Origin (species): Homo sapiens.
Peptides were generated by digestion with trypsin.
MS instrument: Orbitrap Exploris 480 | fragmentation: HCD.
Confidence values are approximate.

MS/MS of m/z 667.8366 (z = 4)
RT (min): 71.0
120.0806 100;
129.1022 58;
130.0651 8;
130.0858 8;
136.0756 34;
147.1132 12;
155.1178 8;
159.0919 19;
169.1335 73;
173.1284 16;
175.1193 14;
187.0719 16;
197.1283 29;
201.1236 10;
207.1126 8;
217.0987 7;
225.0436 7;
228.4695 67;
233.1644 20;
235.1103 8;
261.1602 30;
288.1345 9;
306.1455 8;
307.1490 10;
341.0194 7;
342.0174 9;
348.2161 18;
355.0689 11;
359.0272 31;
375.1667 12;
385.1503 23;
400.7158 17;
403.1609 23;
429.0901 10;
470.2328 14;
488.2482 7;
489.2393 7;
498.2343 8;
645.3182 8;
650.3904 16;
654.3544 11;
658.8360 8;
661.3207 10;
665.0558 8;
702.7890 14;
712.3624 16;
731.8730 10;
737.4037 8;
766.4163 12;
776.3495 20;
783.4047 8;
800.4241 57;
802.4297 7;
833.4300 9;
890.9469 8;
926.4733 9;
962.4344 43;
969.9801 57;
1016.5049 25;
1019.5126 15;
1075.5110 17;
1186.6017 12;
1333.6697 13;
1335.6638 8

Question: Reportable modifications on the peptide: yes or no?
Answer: No.

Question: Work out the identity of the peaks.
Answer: {"147.1132": "y1 +K", "800.4241": "y7", "400.7158": "y7^2", "1016.5049": "y9 +SE", "1186.6017": "y11 +GI", "1333.6697": "y12 +F", "833.4300": "y15^2 +GFK", "890.9469": "y16^2 +D", "926.4733": "y17^2 +A", "969.9801": "y18^2 +S", "1019.5126": "y19^2 +V", "712.3624": "y20^3 +P", "187.0719": "b2 +EG", "1335.6638": "b13", "129.1022": "y1-H2O", "130.0858": "y1-NH3", "783.4047": "y7-NH3", "658.8360": "y12-NH3^2", "403.1609": "b4-H2O", "306.1455": "a3", "120.0806": "immonium F"}

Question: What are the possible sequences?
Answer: EGFSIPVSADGFKFGISEPGNQEKK
Confidence: high
Probable co-eluting peptide: FLIWDTAGQER, charge 2, m/z 668.34; its peaks: y1 175.1193, b2 261.1602, y4 489.2393, y6 661.3207, y7 776.3495, y8 962.4344, y9 1075.5110